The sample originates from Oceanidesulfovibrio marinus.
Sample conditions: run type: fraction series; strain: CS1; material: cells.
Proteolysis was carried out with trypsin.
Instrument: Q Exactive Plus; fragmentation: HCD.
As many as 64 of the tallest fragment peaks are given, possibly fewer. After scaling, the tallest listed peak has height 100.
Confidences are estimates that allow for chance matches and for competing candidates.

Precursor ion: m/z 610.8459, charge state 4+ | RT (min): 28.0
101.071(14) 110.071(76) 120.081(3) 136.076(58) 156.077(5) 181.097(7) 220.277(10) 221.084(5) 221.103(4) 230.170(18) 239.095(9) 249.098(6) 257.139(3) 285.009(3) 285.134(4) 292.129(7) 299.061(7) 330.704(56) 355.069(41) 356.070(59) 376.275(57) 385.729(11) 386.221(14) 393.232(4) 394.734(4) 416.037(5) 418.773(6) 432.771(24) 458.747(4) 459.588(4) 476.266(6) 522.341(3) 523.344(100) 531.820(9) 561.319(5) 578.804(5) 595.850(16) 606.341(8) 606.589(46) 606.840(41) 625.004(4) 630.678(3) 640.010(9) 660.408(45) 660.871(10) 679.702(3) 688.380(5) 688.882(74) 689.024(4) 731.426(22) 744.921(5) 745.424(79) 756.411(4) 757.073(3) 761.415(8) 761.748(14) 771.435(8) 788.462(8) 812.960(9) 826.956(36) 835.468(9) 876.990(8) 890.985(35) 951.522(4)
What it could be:
  [+229.1629]-YNK[+229.1629]PTQEGLYQHFK[+229.1629], 0.99
Modified residues: a TMT 6/10/11-plex tag on the N-terminus, a TMT 6/10/11-plex tag on K3 and a TMT 6/10/11-plex tag on K14; Formula: C105[13C]12H177N24[15N]3O29; Mass error: +1.1 ppm; Matched intensity: 74%; Backbone bonds with an ion: 11 of 13; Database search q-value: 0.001; Source protein: 4-hydroxy-tetrahydrodipicolinate synthase (dapA, A0A6P1ZDE2); Species: Oceanidesulfovibrio marinus; Precursor neutral mass: 2439.354 Da; Peptide ends: one end was not made by the enzyme; Order not fixed by the main ion series: N2-K3, P4-T5
Peak assignments:
  101.071 immonium Q
  110.071 immonium H
  120.081 immonium F
  136.076 immonium Y
  230.170 cleaved tag
  257.139 HF-CO internal
  285.134 HF internal
  292.129 YQ internal
  330.704 y3++
  376.275 y1
  386.221 y4-NH3++
  393.232 b1
  394.734 y4++
  432.771 b3++
  476.266 y5++
  523.344 y2
  531.820 b5++
  561.319 y7++
  595.850 b6++
  606.341 prec-H2O++++
  606.589 prec-NH3++++
  606.840 prec-NH3++++ iso1
  640.010 b12+++
  660.408 y3
  688.882 b8++
  745.424 b9++
  771.435 y4-NH3
  788.462 y4
  826.956 b10++
  890.985 b11++
  951.522 y5